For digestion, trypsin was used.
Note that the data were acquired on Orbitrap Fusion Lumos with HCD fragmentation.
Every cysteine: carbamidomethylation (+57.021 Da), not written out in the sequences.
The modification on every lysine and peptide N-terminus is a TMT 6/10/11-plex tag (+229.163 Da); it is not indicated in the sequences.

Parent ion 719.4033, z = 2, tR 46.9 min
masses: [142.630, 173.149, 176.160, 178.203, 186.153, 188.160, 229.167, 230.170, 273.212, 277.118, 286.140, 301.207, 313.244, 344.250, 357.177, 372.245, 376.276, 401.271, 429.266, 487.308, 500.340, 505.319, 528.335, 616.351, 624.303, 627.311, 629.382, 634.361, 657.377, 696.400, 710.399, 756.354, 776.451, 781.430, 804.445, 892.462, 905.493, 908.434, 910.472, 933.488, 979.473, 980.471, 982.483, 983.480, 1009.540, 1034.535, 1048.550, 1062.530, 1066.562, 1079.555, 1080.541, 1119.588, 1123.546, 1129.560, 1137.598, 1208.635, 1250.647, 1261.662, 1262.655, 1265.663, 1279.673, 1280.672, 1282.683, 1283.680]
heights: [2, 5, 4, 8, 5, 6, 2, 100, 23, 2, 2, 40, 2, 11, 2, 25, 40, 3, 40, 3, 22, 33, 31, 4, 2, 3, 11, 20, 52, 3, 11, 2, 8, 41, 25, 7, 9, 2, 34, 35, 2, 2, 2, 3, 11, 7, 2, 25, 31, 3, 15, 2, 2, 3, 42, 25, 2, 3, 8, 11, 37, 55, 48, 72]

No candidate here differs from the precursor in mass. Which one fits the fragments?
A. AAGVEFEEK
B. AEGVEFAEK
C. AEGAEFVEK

A, sequence AAGVEFEEK. b and y ions matched to peaks: 16 for A, 6 for B and 6 for C.

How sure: confident
Fragment assignments:
intact tag: 230.170
a1: 273.212
int. EF: 277.118
int. GVE: 286.140
b1: 301.207
a2: 344.250
int. AGVE: 357.177
b2: 372.245
y1: 376.276
a3: 401.271
b3: 429.266
y2-H2O: 487.308
a4: 500.340
y2: 505.319
b4: 528.335
y3-H2O: 616.351
a5: 629.382
y3: 634.361
b5: 657.377
precursor-H2O++: 710.399
a6: 776.451
y4: 781.430
b6: 804.445
y5-H2O: 892.462
a7: 905.493
y5: 910.472
b7: 933.488
y6: 1009.540
a8: 1034.535
y7-H2O: 1048.550
b8: 1062.530
y7: 1066.562
y8-H2O: 1119.588
y8: 1137.598